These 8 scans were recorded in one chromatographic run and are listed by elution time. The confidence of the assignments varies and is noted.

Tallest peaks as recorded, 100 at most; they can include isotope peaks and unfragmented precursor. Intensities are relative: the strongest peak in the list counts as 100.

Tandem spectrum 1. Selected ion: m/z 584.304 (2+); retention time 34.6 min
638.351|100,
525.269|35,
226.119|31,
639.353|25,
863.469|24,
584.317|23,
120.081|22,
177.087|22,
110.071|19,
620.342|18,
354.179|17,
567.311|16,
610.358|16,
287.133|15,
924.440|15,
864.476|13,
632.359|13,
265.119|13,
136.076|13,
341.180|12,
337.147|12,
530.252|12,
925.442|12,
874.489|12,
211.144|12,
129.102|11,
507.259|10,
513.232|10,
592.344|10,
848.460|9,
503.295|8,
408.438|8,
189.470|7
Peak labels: 638.351 = b7+ | 525.269 = int PSPTAA | 226.119 = int PQ | 639.353 = b7+ iso1 | 863.469 = b9+ | 177.087 = y2+ | 620.342 = b7-H2O+ | 354.179 = int PQQ | 567.311 = b6+ | 610.358 = a7+ | 287.133 = y3-H2O+ | 864.476 = b9+ iso1 | 341.180 = int PTAA | 530.252 = y5+ | 211.144 = b2+ | 513.232 = y5-NH3+
Best match: LPSPTAAPQQSA (strong, 90%)
Intensity explained: 63% | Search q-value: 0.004 | Organism: Rattus norvegicus | Peptide ends: one end was not made by the enzyme

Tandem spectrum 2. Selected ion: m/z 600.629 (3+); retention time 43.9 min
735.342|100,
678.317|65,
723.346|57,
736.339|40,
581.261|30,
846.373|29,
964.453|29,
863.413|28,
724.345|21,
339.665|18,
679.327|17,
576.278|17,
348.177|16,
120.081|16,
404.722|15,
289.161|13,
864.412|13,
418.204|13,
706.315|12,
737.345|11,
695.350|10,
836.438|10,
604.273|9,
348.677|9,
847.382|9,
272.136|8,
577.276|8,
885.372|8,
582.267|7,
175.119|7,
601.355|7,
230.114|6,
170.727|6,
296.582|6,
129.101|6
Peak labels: 735.342 = y6+ | 678.317 = y5+ | 723.346 = b5+ | 736.339 = y6+ iso1 | 581.261 = y4+ | 846.373 = y7-NH3+ | 964.453 = y8+ | 863.413 = y7+ | 724.345 = b5+ iso1 | 339.665 = y5++ | 576.278 = b4+ | 120.081 = immonium F | 289.161 = y2+ | 864.412 = y7+ iso1 | 418.204 = y3+ | 706.315 = b5-NH3+ | 737.345 = y6+ iso2 | 695.350 = a5+ | 836.438 = b6+ | 847.382 = y7-NH3+ iso1 | 272.136 = y2-NH3+ | 582.267 = y4+ iso1 | 175.119 = y1+ | 230.114 = int TQ
Best match: [+57.0215]-FEKNFITQGPYENR (moderate, 70%)

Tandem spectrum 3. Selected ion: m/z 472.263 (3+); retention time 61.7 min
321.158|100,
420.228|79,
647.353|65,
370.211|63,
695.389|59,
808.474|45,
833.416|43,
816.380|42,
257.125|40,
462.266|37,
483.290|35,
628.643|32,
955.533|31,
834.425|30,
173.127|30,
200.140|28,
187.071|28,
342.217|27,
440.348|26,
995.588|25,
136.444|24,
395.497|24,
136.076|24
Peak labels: 321.158 = y2+ | 420.228 = y3+ | 647.353 = y5+ | 370.211 = b4+ | 833.416 = y7+ | 816.380 = y7-NH3+ | 257.125 = b3+ | 483.290 = b5+ | 834.425 = y7+ iso1 | 187.071 = int GE
Best match: AANILVGENLVC[+71.0371]K (moderate, 75%)

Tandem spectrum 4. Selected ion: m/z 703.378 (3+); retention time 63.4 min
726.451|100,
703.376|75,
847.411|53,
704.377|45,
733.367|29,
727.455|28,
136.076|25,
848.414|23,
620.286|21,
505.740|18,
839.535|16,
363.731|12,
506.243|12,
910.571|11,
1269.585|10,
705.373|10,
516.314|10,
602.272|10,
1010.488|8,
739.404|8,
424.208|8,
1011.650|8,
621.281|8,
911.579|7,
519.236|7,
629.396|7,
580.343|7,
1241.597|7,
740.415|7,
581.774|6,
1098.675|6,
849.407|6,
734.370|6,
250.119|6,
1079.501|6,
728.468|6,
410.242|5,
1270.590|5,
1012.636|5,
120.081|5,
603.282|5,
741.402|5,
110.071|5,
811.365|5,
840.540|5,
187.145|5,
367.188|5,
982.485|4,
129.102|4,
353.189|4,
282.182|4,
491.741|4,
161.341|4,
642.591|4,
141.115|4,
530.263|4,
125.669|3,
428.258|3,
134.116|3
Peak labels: 726.451 = y7+ | 703.376 = prec+++ | 847.411 = b7+ | 733.367 = b6+ | 727.455 = y7+ iso1 | 136.076 = immonium Y | 848.414 = b7+ iso1 | 620.286 = b5+ | 505.740 = b8++ | 839.535 = y8+ | 363.731 = y7++ | 506.243 = b8++ iso1 | 910.571 = y9+ | 1269.585 = b11+ | 705.373 = a6+ | 516.314 = y5+ | 602.272 = b5-H2O+ | 424.208 = b7++ | 911.579 = y9+ iso1 | 519.236 = b4+ | 629.396 = y6+ | 580.343 = int PLAQGI | 1241.597 = a11+ | 734.370 = b6+ iso1 | 1079.501 = b9-H2O+ | 410.242 = int PLAQ | 1270.590 = b11+ iso1 | 840.540 = y8+ iso1 | 367.188 = b6++ | 129.102 = y1-H2O+ | 282.182 = int ALP
Best match: R[+14.0157]STC[+57.0215]TINYSTALPLAQGIK (strong, 85%)
Intensity explained: 75% | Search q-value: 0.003 | Organism: Rattus norvegicus

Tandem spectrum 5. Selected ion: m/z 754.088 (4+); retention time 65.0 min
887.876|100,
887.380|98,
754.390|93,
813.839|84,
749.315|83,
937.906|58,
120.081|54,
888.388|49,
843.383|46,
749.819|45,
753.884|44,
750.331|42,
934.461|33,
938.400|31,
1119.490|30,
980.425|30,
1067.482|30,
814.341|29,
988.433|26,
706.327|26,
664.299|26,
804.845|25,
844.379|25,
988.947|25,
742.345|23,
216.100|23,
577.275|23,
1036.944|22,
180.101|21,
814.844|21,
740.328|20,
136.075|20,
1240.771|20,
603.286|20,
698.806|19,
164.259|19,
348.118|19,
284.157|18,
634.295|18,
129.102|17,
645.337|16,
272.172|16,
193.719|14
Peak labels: 887.876 = y14++ iso1 | 887.380 = y14++ | 813.839 = y13++ | 749.315 = y12++ | 937.906 = y15++ | 120.081 = immonium F | 843.383 = y6+ | 749.819 = y12++ iso1 | 938.400 = y15++ iso1 | 980.425 = y7+ | 1067.482 = y8+ | 814.341 = y13++ iso1 | 988.433 = y16++ | 706.327 = y5+ | 664.299 = b6+ | 804.845 = y13-H2O++ | 844.379 = y6+ iso1 | 216.100 = int NT | 577.275 = y4+ | 1036.944 = y17-NH3++ | 814.844 = y13++ iso2 | 740.328 = y12-H2O++ | 698.806 = y11++ | 284.157 = b3-H2O+
Best match: STLM[+15.9949]NTLFNTTFETEEASHHEE[+14.0157]C[+57.0215]VR (moderate, 65%) / STLM[+15.9949]NTLFNTTFETEEASHHEEC[+57.0215]VR[+14.0157] (very weak, 15%) / STLM[+15.9949]NTLFNTTFETEEASHHE[+14.0157]EC[+57.0215]VR (very weak, 10%)
Same sequence; the site is what is uncertain.
Organism: Rattus norvegicus

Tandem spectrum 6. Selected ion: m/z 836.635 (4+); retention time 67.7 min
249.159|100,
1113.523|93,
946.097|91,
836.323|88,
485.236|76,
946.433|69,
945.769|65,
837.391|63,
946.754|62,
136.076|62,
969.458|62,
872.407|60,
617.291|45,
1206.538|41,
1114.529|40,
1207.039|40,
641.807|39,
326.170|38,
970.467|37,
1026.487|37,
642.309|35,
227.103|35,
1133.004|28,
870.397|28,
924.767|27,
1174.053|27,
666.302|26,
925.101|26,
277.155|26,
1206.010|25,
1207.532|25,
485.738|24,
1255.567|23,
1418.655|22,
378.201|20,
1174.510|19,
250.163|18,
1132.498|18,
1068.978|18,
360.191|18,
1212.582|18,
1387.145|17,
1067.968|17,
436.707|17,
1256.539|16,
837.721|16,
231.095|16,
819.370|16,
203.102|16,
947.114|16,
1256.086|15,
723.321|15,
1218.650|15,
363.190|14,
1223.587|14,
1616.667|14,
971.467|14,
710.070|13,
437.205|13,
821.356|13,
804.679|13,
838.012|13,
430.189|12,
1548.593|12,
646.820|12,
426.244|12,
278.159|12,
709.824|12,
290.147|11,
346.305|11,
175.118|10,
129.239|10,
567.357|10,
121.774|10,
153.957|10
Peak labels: 249.159 = a2+ | 946.097 = y24+++ iso1 | 946.433 = y24+++ iso2 | 945.769 = y24+++ | 136.076 = immonium Y | 641.807 = y11++ | 326.170 = int PEV | 642.309 = y11++ iso1 | 1133.004 = y19++ iso1 | 870.397 = y15++ | 277.155 = b2+ | 1206.010 = y20++ | 1255.567 = y21++ | 378.201 = b3+ | 250.163 = a2+ iso1 | 1132.498 = y19++ | 360.191 = b3-H2O+ | 1067.968 = y18++ | 363.190 = y3+
Best match: YITEPEVVFEEHEVNEDARPM[+15.9949]TAFESEK isolated at M+2 (strong, 90%)
Intensity explained: 34% | Organism: Rattus norvegicus

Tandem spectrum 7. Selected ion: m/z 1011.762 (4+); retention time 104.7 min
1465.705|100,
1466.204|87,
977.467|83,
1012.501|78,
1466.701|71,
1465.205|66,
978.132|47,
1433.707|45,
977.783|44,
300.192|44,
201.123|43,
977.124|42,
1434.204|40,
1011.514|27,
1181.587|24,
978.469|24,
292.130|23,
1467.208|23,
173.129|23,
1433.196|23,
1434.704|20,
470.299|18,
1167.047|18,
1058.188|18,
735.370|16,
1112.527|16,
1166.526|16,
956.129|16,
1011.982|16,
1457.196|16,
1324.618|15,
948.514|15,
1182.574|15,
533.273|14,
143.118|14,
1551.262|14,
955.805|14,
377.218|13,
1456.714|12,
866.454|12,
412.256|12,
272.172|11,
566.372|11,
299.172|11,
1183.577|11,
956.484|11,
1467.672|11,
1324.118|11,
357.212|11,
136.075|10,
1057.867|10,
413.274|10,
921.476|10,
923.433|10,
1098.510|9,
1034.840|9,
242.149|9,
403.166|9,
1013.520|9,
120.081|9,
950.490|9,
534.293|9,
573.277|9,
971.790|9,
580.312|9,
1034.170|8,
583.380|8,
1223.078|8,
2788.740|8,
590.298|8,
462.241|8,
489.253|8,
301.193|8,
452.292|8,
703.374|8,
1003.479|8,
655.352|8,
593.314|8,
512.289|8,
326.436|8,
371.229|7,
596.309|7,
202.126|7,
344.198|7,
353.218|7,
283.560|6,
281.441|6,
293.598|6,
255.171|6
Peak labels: 1465.705 = y24++ iso1 | 1466.204 = y24++ iso2 | 977.467 = y24+++ iso1 | 1466.701 = y24++ iso3 | 1465.205 = y24++ | 1433.707 = y24-CH4SO++ iso1 | 300.192 = b3+ | 201.123 = b2+ | 977.124 = y24+++ | 1434.204 = y24-CH4SO++ iso2 | 1181.587 = y9+ | 292.130 = int YAG | 173.129 = a2+ | 1433.196 = y24-CH4SO++ | 1434.704 = y24-CH4SO++ iso3 | 470.299 = b5+ | 1166.526 = y18++ | 866.454 = y7+ | 412.256 = int IGLQ | 299.172 = int GLQ | 136.075 = immonium Y | 413.274 = b4+ | 923.433 = y14++ | 242.149 = int AGI | 120.081 = immonium F | 583.380 = b6+ | 1223.078 = y19++ | 301.193 = b3+ iso1 | 452.292 = b5-H2O+ | 655.352 = y10++ | 202.126 = b2+ iso1
Best match: SLVIGLQYAGIPSVNSLHSVYNFC[+57.0215]DKPW[+31.9898]VFAQM[+15.9949]VR (weak, 40%)

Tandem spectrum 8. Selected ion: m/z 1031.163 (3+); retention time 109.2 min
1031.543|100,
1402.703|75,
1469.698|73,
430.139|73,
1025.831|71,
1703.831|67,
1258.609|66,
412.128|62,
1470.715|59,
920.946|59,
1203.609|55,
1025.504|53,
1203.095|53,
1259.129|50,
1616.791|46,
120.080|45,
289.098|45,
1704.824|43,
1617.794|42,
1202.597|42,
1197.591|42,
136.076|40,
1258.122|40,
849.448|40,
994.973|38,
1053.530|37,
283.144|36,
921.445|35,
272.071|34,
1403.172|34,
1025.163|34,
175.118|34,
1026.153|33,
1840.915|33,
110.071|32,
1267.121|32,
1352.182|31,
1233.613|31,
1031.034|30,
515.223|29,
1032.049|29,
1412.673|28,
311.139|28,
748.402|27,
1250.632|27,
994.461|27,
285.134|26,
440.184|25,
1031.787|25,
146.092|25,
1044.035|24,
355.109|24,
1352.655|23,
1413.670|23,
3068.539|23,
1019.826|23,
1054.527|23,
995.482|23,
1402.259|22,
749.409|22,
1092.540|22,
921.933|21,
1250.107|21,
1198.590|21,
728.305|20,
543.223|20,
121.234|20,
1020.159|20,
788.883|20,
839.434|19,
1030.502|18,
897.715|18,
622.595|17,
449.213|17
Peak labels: 1469.698 = y15+ | 430.139 = b4-NH3+ | 1025.831 = prec-H2O+++ iso2 | 1703.831 = y17+ | 920.946 = y18++ | 1025.504 = prec-H2O+++ iso1 | 1203.095 = y23++ iso1 | 1616.791 = y16+ | 120.080 = immonium F | 289.098 = b2+ | 1704.824 = y17+ iso1 | 1617.794 = y16+ iso1 | 1202.597 = y23++ | 1197.591 = y11+ | 1258.122 = y24-NH3++ | 849.448 = y7+ | 1053.530 = y9+ | 921.445 = y18++ iso1 | 272.071 = b2-NH3+ | 1025.163 = prec-H2O+++ | 175.118 = y1+ | 110.071 = immonium H | 1233.613 = b11-H2O+ | 1412.673 = y14+ | 748.402 = y6+ | 994.461 = y19++ | 285.134 = int FH | 1413.670 = y14+ iso1 | 1054.527 = y9+ iso1 | 749.409 = y6+ iso1 | 1198.590 = y11+ iso1 | 728.305 = b7-NH3+ | 543.223 = b5-NH3+
Best match: QC[+57.0215]TGLQGFLVFHSFGGGTGSGFTSLLMER (strong, 90%)
Intensity explained: 49% | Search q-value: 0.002 | Peptide ends: one end was not made by the enzyme

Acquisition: The sample derives from Rattus norvegicus. Enzyme used for proteolysis: trypsin. Instrument: Orbitrap Exploris 480; fragmentation: HCD.